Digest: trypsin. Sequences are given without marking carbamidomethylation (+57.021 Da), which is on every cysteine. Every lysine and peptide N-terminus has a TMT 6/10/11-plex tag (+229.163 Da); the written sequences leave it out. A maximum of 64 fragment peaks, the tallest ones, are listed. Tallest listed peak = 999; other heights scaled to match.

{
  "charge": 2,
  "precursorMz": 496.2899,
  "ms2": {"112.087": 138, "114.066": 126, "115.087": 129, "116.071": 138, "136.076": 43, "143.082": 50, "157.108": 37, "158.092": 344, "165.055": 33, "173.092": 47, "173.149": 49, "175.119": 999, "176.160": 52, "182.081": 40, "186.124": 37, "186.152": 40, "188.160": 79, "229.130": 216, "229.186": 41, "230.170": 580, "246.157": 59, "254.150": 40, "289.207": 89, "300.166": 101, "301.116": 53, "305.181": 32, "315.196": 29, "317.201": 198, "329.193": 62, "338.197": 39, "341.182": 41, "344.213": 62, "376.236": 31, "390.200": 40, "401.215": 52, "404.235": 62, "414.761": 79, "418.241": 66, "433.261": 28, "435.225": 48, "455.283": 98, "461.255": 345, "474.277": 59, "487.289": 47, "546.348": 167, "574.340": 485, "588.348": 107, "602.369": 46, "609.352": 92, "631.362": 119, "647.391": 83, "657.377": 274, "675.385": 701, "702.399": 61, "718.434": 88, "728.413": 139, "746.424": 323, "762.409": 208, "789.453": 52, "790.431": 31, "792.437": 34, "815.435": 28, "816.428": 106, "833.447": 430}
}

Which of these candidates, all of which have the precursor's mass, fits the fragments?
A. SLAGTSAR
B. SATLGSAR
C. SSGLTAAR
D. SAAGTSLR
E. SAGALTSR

Option C. Count of matched b and y ions: 6 for A, 7 for B, 11 for C, 4 for D and 4 for E.

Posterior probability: 99%
Fragment annotation: immonium R-NH3 (112.087); internal AA-CO (115.087); internal AA (143.082); y1-H2O (157.108); y1-NH3 (158.092); internal TA (173.092); y1 (175.119); y2-NH3 (229.130); whole tag (230.170); y2 (246.157); a1 (289.207); y3-NH3 (300.166); b1 (317.201); y7 2+ (338.197); a2 (376.236); y4-NH3 (401.215); b2 (404.235); y4 (418.241); a3 (433.261); b3 (461.255); precursor-H2O 2+ (487.289); a4 (546.348); b4 (574.340); y6 (588.348); a5 (647.391); b5-H2O (657.377); b5 (675.385); a6 (718.434); b6-H2O (728.413); b6 (746.424)